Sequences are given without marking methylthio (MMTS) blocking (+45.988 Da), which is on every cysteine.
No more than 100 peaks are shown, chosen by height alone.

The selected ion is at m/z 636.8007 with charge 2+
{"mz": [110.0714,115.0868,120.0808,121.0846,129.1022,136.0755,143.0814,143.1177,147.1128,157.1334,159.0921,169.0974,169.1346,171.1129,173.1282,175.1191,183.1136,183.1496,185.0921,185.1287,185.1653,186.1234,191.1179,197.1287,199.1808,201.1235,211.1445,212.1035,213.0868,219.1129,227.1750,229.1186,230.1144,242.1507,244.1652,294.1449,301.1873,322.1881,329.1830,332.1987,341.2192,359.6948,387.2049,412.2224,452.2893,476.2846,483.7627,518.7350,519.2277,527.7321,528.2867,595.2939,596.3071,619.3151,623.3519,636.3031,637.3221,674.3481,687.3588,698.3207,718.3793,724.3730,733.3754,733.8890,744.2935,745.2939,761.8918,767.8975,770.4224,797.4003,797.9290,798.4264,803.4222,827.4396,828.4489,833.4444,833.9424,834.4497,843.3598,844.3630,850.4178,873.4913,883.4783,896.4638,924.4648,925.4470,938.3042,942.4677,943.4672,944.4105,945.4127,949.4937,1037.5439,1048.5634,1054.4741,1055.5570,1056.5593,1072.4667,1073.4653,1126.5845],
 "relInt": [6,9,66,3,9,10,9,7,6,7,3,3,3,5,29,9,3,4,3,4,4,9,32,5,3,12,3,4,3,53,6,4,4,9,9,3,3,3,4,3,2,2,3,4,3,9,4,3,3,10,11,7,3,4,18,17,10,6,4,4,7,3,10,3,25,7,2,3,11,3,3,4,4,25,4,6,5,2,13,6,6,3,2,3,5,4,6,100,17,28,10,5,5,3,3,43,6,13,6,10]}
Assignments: F immonium (120.08); F immonium isotope (121.08); W immonium (159.09); a2 (173.13); y1 (175.12); b2-H2O (183.11); b2 (201.12); a3 (301.19); y2 (322.19); b3 (329.18); b4-H2O (412.22); y8-H2O++ (527.73); y4 (595.29); y5 (744.29); y5 isotope (745.29); y6 (843.36); y6 isotope (844.36); y7 (944.41); y7 isotope (945.41); y8 (1072.47); y8 isotope (1073.47)
Hits:
* SLQTVCSWFR (confidence 0.99)
PTMs: only the fixed ones
Elemental formula: C56H85N15O15S2
Mass error: +6.1 ppm
Matched intensity: 28%
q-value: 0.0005
Organism: Rattus norvegicus
Precursor neutral mass: 1271.587 Da
Residues whose order the peaks leave open: S1-L2, S7-W8
Probable co-eluting peptide: FALDGFFSTIR, 2+, precursor 637.34. Ions: b2 (219.11); b3 (332.20); y4 (476.28); y5 (623.35); y6 (770.42); y7 (827.44); y8 (942.47); y9 (1055.56); y10 (1126.58)

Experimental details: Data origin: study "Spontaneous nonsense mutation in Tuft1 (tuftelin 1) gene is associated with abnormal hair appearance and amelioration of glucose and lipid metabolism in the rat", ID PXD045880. The biological source of the sample is Rattus norvegicus. Sample details: strain: BXH6 recombinant inbred; material: liver; genotype: wild type. The peptides result from digestion with trypsin. Spectra were acquired by HCD fragmentation; the instrument was Orbitrap Exploris 480.